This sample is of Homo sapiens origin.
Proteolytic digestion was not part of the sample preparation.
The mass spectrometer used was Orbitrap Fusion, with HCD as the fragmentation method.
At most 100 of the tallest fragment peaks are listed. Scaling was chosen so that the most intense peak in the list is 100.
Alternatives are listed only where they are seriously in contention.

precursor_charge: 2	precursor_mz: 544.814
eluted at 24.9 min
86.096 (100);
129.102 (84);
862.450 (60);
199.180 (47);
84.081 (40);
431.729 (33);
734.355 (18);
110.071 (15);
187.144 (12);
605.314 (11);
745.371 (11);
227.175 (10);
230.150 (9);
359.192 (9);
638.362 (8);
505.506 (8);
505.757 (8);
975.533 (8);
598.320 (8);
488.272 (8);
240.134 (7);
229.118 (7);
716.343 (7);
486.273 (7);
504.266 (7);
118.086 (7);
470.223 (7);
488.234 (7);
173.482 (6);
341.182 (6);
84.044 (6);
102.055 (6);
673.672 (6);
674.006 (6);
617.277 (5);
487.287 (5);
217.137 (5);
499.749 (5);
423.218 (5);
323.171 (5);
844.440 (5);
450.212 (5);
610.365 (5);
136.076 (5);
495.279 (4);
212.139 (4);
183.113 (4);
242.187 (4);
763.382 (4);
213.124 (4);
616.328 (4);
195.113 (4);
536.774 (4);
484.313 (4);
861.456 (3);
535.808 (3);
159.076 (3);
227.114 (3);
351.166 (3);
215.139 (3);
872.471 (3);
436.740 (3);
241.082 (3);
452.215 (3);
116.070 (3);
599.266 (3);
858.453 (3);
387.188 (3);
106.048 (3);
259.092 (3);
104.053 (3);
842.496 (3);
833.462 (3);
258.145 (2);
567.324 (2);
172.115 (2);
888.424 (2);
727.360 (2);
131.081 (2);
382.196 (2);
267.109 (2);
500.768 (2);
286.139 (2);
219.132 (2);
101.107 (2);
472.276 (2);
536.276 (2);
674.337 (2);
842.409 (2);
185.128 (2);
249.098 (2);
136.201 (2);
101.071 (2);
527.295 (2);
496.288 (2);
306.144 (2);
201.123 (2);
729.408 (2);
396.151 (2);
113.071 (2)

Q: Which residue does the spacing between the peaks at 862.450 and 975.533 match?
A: Gap of 113.083 observed, consistent with residue mass 113.084 for leucine or isoleucine (L/I).

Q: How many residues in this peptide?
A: 9 residues in total.

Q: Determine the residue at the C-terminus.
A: The residue is valine (V).

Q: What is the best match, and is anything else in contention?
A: IIKETKEEV - 99%

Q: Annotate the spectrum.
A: 84.044 = immonium E-H2O | 84.081 = immonium K-NH3 | 86.096 = immonium L/I | 101.107 = immonium K | 102.055 = immonium E | 118.086 = y1 | 199.180 = a2 | 212.139 = int(TK-H2O) | 227.175 = b2 | 229.118 = y2-H2O | 230.150 = int(TK) | 240.134 = int(KE-H2O) | 241.082 = int(EE-H2O) | 242.187 = int(IK) | 258.145 = int(KE) | 259.092 = int(EE) | 341.182 = int(KET-H2O) | 359.192 = int(KET) | 387.188 = int(KEE) | 423.218 = y7-NH3^2+ | 431.729 = y7^2+ | 472.276 = int(IKET) | 484.313 = b4 | 486.273 = b8^2+ | 487.287 = int(KETK) | 488.234 = int(ETKE) | 488.272 = y8^2+ | 504.266 = y4 | 535.808 = precursor-H2O^2+ | 605.314 = y5 | 716.343 = y6-H2O | 734.355 = y6 | 842.496 = b7 | 844.440 = y7-H2O | 862.450 = y7 | 975.533 = y8